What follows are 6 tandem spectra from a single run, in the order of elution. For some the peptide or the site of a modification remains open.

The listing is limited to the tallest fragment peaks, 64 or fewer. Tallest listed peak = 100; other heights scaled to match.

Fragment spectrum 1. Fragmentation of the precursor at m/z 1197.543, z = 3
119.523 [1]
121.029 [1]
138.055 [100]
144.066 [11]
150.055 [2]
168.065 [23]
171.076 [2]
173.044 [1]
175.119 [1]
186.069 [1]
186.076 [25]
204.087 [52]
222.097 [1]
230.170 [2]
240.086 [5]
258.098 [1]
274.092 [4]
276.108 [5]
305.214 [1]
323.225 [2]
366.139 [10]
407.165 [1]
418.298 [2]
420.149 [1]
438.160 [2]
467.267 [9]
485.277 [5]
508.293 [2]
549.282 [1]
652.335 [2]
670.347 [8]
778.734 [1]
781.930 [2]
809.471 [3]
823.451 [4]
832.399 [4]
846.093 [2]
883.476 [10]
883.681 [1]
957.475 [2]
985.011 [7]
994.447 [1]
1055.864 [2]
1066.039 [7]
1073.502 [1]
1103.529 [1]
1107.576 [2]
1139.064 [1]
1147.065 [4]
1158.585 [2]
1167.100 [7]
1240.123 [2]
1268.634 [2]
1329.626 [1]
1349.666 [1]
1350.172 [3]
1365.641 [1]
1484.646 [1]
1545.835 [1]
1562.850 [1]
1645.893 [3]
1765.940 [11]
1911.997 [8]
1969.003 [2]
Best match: [TMTpro]-LYLDHNNLTR plus an N-glycan near 2028 Da; its composition is open
Estimated probability: 0.90
Fragment annotation: 138.055 = HexNAc fragment, 144.066 = HexNAc fragment, 168.065 = HexNAc-2H2O, 175.119 = y1, 186.076 = HexNAc-H2O, 204.087 = HexNAc, 274.092 = NeuAc-H2O, 305.214 = cleaved tag, 366.139 = HexHexNAc, 418.298 = b1, 485.277 = y4-H2O, 781.930 = Y0²⁺, 809.471 = b4, 883.476 = Y1²⁺, 985.011 = Y2²⁺, 1066.039 = Y3²⁺, 1147.065 = Y4²⁺, 1562.850 = Y0, 1765.940 = Y1, 1911.997 = Y1+Fuc, 1969.003 = Y2

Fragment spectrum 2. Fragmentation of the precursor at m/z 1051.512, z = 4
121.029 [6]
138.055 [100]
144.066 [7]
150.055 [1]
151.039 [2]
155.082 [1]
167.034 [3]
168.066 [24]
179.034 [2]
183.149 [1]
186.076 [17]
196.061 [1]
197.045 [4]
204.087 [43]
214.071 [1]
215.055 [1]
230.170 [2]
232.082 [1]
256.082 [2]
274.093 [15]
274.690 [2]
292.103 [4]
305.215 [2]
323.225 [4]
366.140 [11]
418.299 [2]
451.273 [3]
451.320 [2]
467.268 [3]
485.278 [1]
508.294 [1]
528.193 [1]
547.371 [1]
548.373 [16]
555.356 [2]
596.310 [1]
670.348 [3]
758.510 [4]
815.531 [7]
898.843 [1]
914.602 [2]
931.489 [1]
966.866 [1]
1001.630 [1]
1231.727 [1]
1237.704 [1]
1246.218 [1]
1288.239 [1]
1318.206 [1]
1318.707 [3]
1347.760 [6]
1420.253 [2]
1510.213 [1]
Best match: [TMTpro]-LHINHNN[Glycan:HexNAc3Hex5NeuAc1]LTESVGPLPK[TMTpro] picked at isotope +1
Estimated probability: 0.90
Theoretical neutral mass: 4201.0180 Da
Stretches of unproven order: I3-L8, T9-E10, P14-L15
Fragment annotation: 138.055 = HexNAc fragment, 144.066 = HexNAc fragment, 155.082 = int(GP), 168.066 = HexNAc-2H2O, 186.076 = HexNAc-H2O, 204.087 = HexNAc, 274.093 = NeuAc-H2O, 274.690 = y2²⁺, 292.103 = NeuAc, 305.215 = cleaved tag, 366.140 = HexHexNAc, 418.299 = b1, 451.273 = b5-H2O²⁺, 451.320 = y1, 508.294 = b6-H2O²⁺, 528.193 = Hex2HexNAc, 548.373 = y2, 555.356 = b2, 758.510 = y4, 815.531 = y5, 898.843 = Y1³⁺, 914.602 = y6, 1001.630 = y7, 1231.727 = y9, 1246.218 = Y0²⁺, 1347.760 = Y1²⁺

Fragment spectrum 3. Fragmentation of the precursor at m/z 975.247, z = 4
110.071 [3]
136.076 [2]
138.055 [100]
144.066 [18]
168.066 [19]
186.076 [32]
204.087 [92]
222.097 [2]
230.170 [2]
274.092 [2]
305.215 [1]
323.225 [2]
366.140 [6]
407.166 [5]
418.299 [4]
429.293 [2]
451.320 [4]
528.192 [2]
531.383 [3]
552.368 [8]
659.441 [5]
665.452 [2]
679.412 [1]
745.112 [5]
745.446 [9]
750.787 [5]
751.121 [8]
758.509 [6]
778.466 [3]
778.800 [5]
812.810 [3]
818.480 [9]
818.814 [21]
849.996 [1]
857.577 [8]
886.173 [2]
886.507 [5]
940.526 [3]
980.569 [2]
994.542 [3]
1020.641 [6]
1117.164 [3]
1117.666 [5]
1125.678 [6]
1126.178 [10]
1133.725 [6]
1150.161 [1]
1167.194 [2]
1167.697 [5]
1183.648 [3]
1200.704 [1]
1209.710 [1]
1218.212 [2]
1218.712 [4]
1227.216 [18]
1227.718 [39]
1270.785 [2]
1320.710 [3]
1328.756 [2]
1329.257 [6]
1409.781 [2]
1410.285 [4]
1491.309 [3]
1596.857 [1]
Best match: [TMTpro]-LLQVVYLHSNNITK[TMTpro] plus an N-glycan near 1648 Da; its composition is open
Estimated probability: 0.90
Fragment annotation: 110.071 = imm(H), 136.076 = imm(Y), 138.055 = HexNAc fragment, 144.066 = HexNAc fragment, 168.066 = HexNAc-2H2O, 186.076 = HexNAc-H2O, 204.087 = HexNAc, 305.215 = cleaved tag, 366.140 = HexHexNAc, 418.299 = b1, 451.320 = y1, 528.192 = Hex2HexNAc, 531.383 = b2, 552.368 = y2, 659.441 = b3, 665.452 = y3, 679.412 = b9²⁺, 750.787 = Y0³⁺, 751.121 = Y0³⁺ isotope, 758.509 = b4, 818.480 = Y1³⁺, 818.814 = Y1³⁺ isotope, 849.996 = b12²⁺, 857.577 = b5, 886.173 = Y2³⁺, 886.507 = Y2³⁺ isotope, 980.569 = y6, 1020.641 = b6, 1125.678 = Y0²⁺, 1126.178 = Y0²⁺ isotope, 1133.725 = b7, 1227.216 = Y1²⁺, 1227.718 = Y1²⁺ isotope, 1270.785 = b8, 1328.756 = Y2²⁺, 1329.257 = Y2²⁺ isotope, 1409.781 = Y3²⁺, 1410.285 = Y3²⁺ isotope

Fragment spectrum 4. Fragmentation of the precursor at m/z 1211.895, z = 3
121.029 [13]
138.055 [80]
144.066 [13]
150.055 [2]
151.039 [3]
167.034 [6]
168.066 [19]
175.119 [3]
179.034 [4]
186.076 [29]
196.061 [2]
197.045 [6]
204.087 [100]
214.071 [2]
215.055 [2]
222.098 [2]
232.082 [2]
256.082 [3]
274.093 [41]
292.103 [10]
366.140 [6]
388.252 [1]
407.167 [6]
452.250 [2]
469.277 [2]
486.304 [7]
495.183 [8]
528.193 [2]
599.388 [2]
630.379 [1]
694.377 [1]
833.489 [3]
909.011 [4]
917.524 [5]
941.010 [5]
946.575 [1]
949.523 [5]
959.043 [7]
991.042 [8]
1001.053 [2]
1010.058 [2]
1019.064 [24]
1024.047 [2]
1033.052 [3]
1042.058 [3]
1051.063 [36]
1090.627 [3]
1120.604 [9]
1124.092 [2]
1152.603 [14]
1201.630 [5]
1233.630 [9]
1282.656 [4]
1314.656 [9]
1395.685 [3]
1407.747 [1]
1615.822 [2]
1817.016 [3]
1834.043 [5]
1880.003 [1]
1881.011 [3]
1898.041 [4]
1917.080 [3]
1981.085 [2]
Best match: [TMTpro]-M[Oxidation]IEN[Glycan:HexNAc4Hex3Fuc1NeuAc1]GSLSFLPTLR
Estimated probability: 0.90
Theoretical neutral mass: 3632.6597 Da
Stretches of unproven order: I2-E3, G5-S6, S8-F9, P11-L13
Fragment annotation: 138.055 = HexNAc fragment, 144.066 = HexNAc fragment, 168.066 = HexNAc-2H2O, 175.119 = y1, 186.076 = HexNAc-H2O, 204.087 = HexNAc, 274.093 = NeuAc-H2O, 292.103 = NeuAc, 366.140 = HexHexNAc, 452.250 = b1, 469.277 = y4-NH3, 486.304 = y4, 528.193 = Hex2HexNAc, 599.388 = y5, 630.379 = b3-CH4SO, 694.377 = b3, 833.489 = y7, 946.575 = y8, 949.523 = Y0²⁺, 1051.063 = Y1²⁺, 1090.627 = y10, 1124.092 = Y1+Fuc²⁺, 1233.630 = Y3²⁺, 1314.656 = Y4²⁺, 1395.685 = Y5²⁺, 1898.041 = Y0

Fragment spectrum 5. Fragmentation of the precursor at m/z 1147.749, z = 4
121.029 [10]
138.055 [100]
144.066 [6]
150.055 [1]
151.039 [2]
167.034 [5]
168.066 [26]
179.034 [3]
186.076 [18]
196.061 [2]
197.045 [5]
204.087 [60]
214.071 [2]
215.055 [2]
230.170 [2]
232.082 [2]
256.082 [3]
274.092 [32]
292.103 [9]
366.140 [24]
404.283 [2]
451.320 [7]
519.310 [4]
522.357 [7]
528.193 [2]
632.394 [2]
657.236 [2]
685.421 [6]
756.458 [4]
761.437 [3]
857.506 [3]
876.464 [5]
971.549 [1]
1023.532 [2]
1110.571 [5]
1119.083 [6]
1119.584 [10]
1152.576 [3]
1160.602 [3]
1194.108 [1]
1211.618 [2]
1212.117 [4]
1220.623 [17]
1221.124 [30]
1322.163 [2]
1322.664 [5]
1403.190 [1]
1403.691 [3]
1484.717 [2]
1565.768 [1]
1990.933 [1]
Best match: [TMTpro]-VDLEDFENNTAYAK[TMTpro], glycosylated (about 2351 Da of glycan, composition uncertain)
Estimated probability: 0.90
Fragment annotation: 138.055 = HexNAc fragment, 144.066 = HexNAc fragment, 168.066 = HexNAc-2H2O, 186.076 = HexNAc-H2O, 204.087 = HexNAc, 366.140 = HexHexNAc, 404.283 = b1, 451.320 = y1, 519.310 = b2, 522.357 = y2, 528.193 = Hex2HexNAc, 632.394 = b3, 685.421 = y3, 756.458 = y4, 761.437 = b4, 857.506 = y5, 876.464 = b5, 971.549 = y6, 1023.532 = b6, 1119.083 = Y0²⁺, 1119.584 = Y0²⁺ isotope, 1152.576 = b7, 1220.623 = Y1²⁺, 1221.124 = Y1²⁺ isotope, 1322.163 = Y2²⁺, 1322.664 = Y2²⁺ isotope, 1403.190 = Y3²⁺, 1403.691 = Y3²⁺ isotope

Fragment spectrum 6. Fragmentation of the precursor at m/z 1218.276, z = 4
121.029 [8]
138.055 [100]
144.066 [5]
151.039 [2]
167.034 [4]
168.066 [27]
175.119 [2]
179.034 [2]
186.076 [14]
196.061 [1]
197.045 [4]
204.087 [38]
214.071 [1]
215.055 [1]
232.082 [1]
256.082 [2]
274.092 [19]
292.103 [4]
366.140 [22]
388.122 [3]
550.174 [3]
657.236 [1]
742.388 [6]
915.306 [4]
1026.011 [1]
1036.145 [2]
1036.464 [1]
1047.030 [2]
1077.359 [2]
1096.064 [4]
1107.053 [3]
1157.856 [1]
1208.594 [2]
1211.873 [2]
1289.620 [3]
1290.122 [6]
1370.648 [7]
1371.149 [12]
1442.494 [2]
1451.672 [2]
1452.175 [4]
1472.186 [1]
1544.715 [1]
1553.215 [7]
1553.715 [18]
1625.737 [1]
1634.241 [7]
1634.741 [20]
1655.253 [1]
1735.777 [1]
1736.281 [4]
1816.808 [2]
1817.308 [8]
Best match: no peptide assigned

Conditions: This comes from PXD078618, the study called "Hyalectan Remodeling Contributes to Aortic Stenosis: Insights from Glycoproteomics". Species sampled: Homo sapiens. Glycoproteomic profiling of human aortic valve leaflets to study extracellular matrix and proteoglycan (hyalectan) remodeling in calcific aortic valve disease. Control valves from transplant donors were compared with noncalcified and calcified regions of diseased valves, multiplexed by TMTpro labelling with a pooled reference channel. The sample: material: aortic valve leaflet; extract: guanidine HCl extract, glycopeptide enriched (HILIC-Z); multiplexed groups: control valve, noncalcified and calcified regions of diseased valve, pooled reference. Protein cleavage by trypsin. Which instrument and fragmentation? Orbitrap Ascend and HCD.